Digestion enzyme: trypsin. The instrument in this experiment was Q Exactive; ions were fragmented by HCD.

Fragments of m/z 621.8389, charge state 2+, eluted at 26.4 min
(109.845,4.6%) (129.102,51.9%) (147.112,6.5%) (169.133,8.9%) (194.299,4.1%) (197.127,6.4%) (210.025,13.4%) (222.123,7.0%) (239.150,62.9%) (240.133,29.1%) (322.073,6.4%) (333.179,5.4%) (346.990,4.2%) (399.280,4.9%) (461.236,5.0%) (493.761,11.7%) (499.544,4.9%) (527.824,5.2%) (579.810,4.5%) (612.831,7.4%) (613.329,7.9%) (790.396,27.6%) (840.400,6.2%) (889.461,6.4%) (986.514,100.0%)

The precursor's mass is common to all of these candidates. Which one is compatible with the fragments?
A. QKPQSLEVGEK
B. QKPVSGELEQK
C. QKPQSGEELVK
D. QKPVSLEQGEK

D, peptide QKPVSLEQGEK.

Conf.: 99%
Peak identities:
129.102	y(1)-H2O
147.112	y(1)
169.133	internal PV-CO
197.127	internal PV
239.150	b(2)-H2O
240.133	b(2)-NH3
333.179	y(3)
461.236	y(4)
493.761	y(9) 2+
612.831	precursor-H2O 2+
613.329	precursor-NH3 2+
790.396	y(7)
889.461	y(8)
986.514	y(9)